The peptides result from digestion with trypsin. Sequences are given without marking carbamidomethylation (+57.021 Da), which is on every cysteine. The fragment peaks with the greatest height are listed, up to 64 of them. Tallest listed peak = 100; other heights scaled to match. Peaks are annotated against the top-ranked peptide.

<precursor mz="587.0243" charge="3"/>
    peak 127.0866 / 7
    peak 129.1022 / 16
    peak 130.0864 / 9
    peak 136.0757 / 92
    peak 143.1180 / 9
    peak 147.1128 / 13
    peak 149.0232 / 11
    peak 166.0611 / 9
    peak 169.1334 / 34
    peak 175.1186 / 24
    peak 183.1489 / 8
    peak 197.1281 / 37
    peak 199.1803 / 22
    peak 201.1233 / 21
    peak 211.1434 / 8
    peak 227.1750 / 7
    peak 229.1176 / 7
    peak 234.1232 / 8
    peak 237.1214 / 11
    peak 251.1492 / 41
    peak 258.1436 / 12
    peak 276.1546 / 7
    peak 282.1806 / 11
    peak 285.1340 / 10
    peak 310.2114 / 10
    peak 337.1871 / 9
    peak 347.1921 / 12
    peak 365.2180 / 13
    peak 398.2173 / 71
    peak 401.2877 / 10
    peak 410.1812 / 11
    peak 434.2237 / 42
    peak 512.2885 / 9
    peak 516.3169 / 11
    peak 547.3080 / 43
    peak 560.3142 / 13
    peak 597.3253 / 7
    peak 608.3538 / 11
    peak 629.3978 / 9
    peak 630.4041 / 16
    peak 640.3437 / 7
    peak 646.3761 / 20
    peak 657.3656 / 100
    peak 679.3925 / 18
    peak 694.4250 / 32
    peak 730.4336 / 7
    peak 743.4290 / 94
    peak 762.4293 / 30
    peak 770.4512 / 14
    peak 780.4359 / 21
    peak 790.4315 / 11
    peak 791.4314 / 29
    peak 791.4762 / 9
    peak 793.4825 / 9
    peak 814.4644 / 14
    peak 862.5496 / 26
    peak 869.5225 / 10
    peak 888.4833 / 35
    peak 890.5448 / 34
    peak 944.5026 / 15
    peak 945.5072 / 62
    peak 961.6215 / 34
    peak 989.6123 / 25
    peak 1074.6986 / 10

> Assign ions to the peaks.
  175.1186 y1+ +R
  560.3142 y5+
  657.3656 y6+ +P
  770.4512 y7+ +L
  869.5225 y8+ +V
  229.1176 b2+ +DI
  694.4250 b6+
  791.4762 b7+ +P
  890.5448 b8+ +V
  989.6123 b9+ +V
  640.3437 y6-NH3+
  201.1233 a2+
  862.5496 a8+
  961.6215 a9+
  310.2114 internal LPV

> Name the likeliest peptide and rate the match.
DIVRPLPVVLPNSALR
ID confidence: very strong
Probably co-isolated: IHFPLATYAPVISAEK (3+), giving y1+ 147.1128, b2+ 251.1492, y2+ 276.1546, y3+ 347.1921, b3+ 398.2173, y4+ 434.2237, y5+ 547.3080, b5+ 608.3538, y6+ 646.3761, b6+ 679.3925, y7+ 743.4290, b7+ 780.4359, y8+ 814.4644